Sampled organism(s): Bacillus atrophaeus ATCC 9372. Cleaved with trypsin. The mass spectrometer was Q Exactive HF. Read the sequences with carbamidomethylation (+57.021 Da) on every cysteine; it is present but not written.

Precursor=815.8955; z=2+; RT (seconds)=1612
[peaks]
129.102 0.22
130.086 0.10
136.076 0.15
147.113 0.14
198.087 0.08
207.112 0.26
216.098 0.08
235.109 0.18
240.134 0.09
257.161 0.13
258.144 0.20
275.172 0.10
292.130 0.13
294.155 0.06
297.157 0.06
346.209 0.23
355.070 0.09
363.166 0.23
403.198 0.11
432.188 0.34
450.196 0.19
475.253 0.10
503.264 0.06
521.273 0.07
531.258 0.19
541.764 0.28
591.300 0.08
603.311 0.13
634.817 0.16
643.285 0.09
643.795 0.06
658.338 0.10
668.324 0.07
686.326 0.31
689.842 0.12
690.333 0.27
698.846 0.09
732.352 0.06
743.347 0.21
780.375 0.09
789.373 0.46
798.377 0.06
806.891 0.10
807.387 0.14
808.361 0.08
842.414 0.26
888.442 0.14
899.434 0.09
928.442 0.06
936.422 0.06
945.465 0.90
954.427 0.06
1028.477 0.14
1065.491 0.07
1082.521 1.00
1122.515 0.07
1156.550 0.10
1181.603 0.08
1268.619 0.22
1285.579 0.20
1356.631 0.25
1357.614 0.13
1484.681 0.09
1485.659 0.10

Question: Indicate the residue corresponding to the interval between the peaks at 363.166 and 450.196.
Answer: Delta = 87.030; match: serine (S) (residue mass 87.032).

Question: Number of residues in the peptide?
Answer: 15 amino acid residues.

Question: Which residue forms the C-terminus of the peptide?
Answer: Lysine (K)

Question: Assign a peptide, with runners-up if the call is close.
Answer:
- AYQSVHGVGEQEAQK (99%)

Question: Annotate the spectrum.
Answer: 147.113 is y1; 275.172 is y2; 346.209 is y3; 475.253 is y4; 603.311 is y5; 732.352 is y6; 789.373 is y7; 888.442 is y8; 945.465 is y9; 1082.521 is y10; 541.764 is y10++; 1181.603 is y11; 591.300 is y11++; 1268.619 is y12; 634.817 is y12++; 698.846 is y13++; 780.375 is y14++; 235.109 is b2; 363.166 is b3; 450.196 is b4; 686.326 is b6; 743.347 is b7; 842.414 is b8; 899.434 is b9; 1028.477 is b10; 1156.550 is b11; 1285.579 is b12; 1356.631 is b13; 1484.681 is b14; 129.102 is y1-H2O; 130.086 is y1-NH3; 257.161 is y2-H2O; 258.144 is y2-NH3; 928.442 is y9-NH3; 1065.491 is y10-NH3; 689.842 is y13-H2O++; 690.333 is y13-NH3++; 432.188 is b4-H2O; 531.258 is b5-H2O; 668.324 is b6-H2O; 207.112 is a2; 806.891 is precursor-H2O++; 807.387 is precursor-NH3++; 198.087 is internal QS-H2O; 216.098 is internal QS; 292.130 is internal YQ; 294.155 is internal VHG; 136.076 is immonium Y

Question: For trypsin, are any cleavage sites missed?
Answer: None were missed.

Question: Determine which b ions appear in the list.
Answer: b2, b3, b4, b6, b7, b8, b9, b10, b11, b12, b13 and b14.

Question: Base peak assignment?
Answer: Peak m/z 1082.521 -> y10: the last 10 residues (HGVGEQEAQK), charge 1+.